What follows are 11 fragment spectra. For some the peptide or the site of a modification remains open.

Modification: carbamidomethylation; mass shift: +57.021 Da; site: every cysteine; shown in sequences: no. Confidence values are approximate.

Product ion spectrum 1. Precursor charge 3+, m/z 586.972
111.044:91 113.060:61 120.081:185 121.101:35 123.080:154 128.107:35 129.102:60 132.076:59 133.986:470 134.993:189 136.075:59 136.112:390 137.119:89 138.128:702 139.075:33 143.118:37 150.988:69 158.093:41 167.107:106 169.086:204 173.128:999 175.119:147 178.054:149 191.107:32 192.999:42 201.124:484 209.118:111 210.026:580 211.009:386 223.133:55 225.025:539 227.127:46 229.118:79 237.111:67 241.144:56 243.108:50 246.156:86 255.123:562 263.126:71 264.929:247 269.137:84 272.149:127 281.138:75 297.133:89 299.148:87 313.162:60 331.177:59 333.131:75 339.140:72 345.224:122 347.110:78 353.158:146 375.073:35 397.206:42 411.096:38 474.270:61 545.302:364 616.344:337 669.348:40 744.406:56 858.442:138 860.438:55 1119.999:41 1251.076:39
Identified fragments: [(175.119, "y1"), (246.156, "y2"), (345.224, "y3"), (474.270, "y4"), (545.302, "y5"), (616.344, "y6"), (744.406, "y7"), (858.442, "y8"), (201.124, "b2"), (158.093, "y1-NH3"), (173.128, "a2")]
Sequences that fit:
  SILDVSNTANQAAEVAR	99%
Order not shown by the fragments: S1-I2, L3-A9

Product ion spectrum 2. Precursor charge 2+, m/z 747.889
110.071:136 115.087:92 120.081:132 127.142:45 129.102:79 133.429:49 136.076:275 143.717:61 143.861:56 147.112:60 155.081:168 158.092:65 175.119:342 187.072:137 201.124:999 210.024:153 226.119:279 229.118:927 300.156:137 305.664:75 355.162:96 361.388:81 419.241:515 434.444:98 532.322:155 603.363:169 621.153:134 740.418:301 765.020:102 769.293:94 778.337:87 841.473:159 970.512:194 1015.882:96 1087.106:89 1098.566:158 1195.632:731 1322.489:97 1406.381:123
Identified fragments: [(175.119, "y1"), (419.241, "y3"), (532.322, "y4"), (603.363, "y5"), (740.418, "y6"), (841.473, "y7"), (970.512, "y8"), (1098.566, "y10"), (1195.632, "y11"), (229.118, "b2"), (300.156, "b3"), (158.092, "y1-NH3"), (201.124, "a2"), (155.081, "internal-PG"), (226.119, "internal-APG"), (355.162, "internal-PGAE"), (110.071, "imm(H)"), (120.081, "imm(F)")]
Sequences that fit:
  DLAPGAETHALPFR	99%
Order not shown by the fragments: D1-L2, G5-A6, P12-F13

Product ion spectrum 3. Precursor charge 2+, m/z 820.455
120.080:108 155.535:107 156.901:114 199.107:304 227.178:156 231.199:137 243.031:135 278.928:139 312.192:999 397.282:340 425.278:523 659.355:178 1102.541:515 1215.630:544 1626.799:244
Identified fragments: [(1102.541, "y10"), (1215.630, "y11"), (199.107, "b2"), (312.192, "b3"), (425.278, "b4"), (397.282, "a4")]
Sequences that fit:
  TPLIISGQVDRPSEK	90%
Order not shown by the fragments: T1-P2, S6-K15

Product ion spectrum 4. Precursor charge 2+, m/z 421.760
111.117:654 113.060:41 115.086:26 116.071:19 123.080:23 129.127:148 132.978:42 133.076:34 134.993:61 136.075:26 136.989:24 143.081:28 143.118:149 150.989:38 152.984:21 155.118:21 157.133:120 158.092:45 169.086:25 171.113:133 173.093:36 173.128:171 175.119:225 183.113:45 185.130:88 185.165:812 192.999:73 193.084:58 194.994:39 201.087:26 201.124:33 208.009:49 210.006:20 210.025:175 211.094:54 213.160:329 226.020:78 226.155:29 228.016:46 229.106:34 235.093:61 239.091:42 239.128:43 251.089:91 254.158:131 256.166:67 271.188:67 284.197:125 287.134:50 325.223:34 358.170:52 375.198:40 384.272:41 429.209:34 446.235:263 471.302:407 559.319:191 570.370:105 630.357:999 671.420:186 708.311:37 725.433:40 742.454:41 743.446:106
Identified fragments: [(175.119, "y1"), (375.198, "y3"), (446.235, "y4"), (559.319, "y5"), (630.357, "y6"), (743.446, "y7"), (213.160, "b2"), (284.197, "b3"), (158.092, "y1-NH3"), (287.134, "y2-NH3"), (358.170, "y3-NH3"), (429.209, "y4-NH3"), (725.433, "y7-H2O"), (185.165, "a2"), (115.086, "internal-AA-CO"), (143.081, "internal-AA"), (157.133, "internal-IA-CO"), (173.093, "internal-AE-CO"), (185.130, "internal-IA"), (201.087, "internal-AE"), (256.166, "internal-AIA")]
Sequences that fit:
  VIAIAAER	99%
Order not shown by the fragments: A6-E7

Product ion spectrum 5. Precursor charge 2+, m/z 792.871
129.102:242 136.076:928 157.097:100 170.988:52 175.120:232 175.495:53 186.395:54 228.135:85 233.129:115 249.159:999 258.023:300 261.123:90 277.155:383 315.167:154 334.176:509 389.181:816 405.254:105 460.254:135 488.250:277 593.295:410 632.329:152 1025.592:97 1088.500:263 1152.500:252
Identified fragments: [(175.120, "y1"), (632.329, "y6"), (1152.500, "y11"), (277.155, "b2"), (334.176, "b3"), (1088.500, "y11-CH4SO"), (249.159, "a2"), (129.102, "internal-GV-CO"), (157.097, "internal-GV"), (136.076, "imm(Y)")]
Sequences that fit:
  YLGVSDGNM[Oxidation]AEGSLR	90%
Order not shown by the fragments: Y1-L2, S5-M9, A10-L14

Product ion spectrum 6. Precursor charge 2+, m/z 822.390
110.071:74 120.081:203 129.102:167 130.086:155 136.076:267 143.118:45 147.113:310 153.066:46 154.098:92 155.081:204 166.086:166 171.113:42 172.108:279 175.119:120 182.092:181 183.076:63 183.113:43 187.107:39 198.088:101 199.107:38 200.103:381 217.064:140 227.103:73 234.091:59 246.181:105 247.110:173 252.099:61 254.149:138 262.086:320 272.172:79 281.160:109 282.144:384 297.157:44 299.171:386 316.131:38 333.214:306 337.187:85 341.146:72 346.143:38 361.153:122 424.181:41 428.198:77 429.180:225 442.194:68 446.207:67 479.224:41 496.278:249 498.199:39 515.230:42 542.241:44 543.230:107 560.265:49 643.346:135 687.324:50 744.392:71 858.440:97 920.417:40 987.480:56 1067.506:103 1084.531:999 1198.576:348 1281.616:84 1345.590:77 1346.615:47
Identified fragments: [(147.113, "y1"), (246.181, "y2"), (333.214, "y3"), (496.278, "y4"), (643.346, "y5"), (744.392, "y6"), (858.440, "y7"), (987.480, "y8"), (1084.531, "y9"), (1198.576, "y10"), (200.103, "b2"), (299.171, "b3"), (446.207, "b4"), (129.102, "y1-H2O"), (130.086, "y1-NH3"), (1067.506, "y9-NH3"), (1281.616, "y11-CH4SO"), (182.092, "b2-H2O"), (183.076, "b2-NH3"), (281.160, "b3-H2O"), (282.144, "b3-NH3"), (428.198, "b4-H2O"), (429.180, "b4-NH3"), (542.241, "b5-H2O"), (172.108, "a2"), (143.118, "internal-AV-CO"), (171.113, "internal-AV"), (187.107, "internal-SV"), (199.107, "internal-PE-CO"), (227.103, "internal-PE"), (234.091, "internal-M[Oxidation]N-CO"), (247.110, "internal-VM[Oxidation]"), (262.086, "internal-M[Oxidation]N"), (341.146, "internal-NPE"), (361.153, "internal-VM[Oxidation]N"), (442.194, "internal-PENT"), (120.081, "imm(F)"), (136.076, "imm(Y)")]
Sequences that fit:
  QAVM[Oxidation]NPENTFYSVK	99%
Order not shown by the fragments: Q1-A2

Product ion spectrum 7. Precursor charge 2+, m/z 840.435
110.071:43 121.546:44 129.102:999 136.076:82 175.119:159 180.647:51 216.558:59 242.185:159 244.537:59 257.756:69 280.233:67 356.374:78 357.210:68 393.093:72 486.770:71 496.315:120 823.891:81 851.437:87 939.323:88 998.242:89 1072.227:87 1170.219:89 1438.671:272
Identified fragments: [(175.119, "y1"), (851.437, "y7"), (1438.671, "y12"), (242.185, "b2"), (136.076, "imm(Y)")]
Sequences that fit:
  LKTELDEQNSAYLR	60%

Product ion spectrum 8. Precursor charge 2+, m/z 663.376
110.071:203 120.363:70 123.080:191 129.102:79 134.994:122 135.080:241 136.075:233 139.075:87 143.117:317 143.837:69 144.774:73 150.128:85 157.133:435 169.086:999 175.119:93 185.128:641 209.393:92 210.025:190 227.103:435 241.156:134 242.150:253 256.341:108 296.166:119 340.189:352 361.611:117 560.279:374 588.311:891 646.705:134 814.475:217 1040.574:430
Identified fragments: [(175.119, "y1"), (588.311, "y5"), (814.475, "y7"), (1040.574, "y9"), (185.128, "b2"), (157.133, "a2"), (340.189, "internal-PEL")]
Sequences that fit:
  ALTPELLPTQSR	90%
Order not shown by the fragments: A1-L2, P4-E5, P8-S11

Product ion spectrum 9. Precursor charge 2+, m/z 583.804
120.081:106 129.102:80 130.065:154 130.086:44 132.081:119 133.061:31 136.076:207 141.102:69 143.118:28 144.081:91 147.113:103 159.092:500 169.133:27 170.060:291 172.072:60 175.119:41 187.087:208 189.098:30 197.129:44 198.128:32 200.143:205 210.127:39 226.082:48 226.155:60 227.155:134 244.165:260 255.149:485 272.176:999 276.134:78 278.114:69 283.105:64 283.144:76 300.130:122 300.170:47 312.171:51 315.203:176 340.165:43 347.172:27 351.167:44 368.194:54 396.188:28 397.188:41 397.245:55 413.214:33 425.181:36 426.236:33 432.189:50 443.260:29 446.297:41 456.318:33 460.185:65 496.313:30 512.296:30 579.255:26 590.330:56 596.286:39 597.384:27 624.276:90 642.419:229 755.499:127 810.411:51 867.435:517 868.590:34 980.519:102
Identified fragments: [(147.113, "y1"), (244.165, "y2"), (315.203, "y3"), (443.260, "y4"), (590.330, "y5"), (810.411, "y7"), (867.435, "y8"), (980.519, "y9"), (300.170, "b2"), (129.102, "y1-H2O"), (130.086, "y1-NH3"), (226.155, "y2-H2O"), (426.236, "y4-NH3"), (272.176, "a2"), (276.134, "internal-FQ"), (278.114, "internal-GGY"), (347.172, "internal-FQA"), (425.181, "internal-GGYF"), (120.081, "imm(F)"), (136.076, "imm(Y)"), (159.092, "imm(W)")]
Sequences that fit:
  WIGGYFQAPK	99%
Order not shown by the fragments: G4-Y5

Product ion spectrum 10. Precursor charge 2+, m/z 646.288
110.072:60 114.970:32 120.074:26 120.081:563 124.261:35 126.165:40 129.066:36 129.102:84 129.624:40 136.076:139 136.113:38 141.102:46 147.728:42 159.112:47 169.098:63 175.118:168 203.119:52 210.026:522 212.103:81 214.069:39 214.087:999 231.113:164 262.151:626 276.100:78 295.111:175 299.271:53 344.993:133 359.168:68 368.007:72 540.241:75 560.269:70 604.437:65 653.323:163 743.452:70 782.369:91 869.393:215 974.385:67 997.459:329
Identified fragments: [(175.118, "y1"), (262.151, "y2"), (540.241, "y4"), (653.323, "y5"), (782.369, "y6"), (869.393, "y7"), (997.459, "y8"), (295.111, "b2"), (359.168, "y3-H2O"), (231.113, "b2-CH4SO"), (276.100, "internal-M[Oxidation]Q"), (120.081, "imm(F)"), (136.076, "imm(Y)")]
Sequences that fit:
  FM[Oxidation]QSELYDSR	90%
Order not shown by the fragments: F1-M2, Y7-D8

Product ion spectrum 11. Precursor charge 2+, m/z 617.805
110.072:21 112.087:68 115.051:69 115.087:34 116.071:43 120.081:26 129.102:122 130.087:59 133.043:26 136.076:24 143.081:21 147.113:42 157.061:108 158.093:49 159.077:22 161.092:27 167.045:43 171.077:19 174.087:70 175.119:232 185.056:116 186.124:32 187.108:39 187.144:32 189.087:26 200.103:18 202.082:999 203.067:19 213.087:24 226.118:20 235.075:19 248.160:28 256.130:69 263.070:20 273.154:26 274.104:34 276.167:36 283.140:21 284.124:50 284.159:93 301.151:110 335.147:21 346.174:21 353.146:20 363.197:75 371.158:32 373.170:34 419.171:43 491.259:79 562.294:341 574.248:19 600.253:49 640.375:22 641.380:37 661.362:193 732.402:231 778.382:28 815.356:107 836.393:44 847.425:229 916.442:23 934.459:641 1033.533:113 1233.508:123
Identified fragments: [(147.113, "y1"), (847.425, "y7"), (934.459, "y8"), (186.124, "b2"), (301.151, "b3"), (129.102, "y1-H2O"), (130.087, "y1-NH3"), (916.442, "y8-H2O"), (283.140, "b3-H2O"), (284.124, "b3-NH3"), (371.158, "b4-NH3"), (273.154, "a3"), (112.087, "imm(R-NH3)")]
Sequences that fit:
  KGDSRQSAEEK	45%
  KDGSRQSAEEK	30%

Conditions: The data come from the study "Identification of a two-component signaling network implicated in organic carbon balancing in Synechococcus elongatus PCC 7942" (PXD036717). Origin (species): Synechococcus elongatus PCC 7942 = FACHB-805. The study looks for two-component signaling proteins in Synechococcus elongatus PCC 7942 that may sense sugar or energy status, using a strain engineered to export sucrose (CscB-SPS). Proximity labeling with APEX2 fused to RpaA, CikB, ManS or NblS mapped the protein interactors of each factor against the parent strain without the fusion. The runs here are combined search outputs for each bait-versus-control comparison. Peptides were generated by digestion with trypsin. The measurements were made on Q Exactive. Note that fragments of known charge are reported as if singly charged.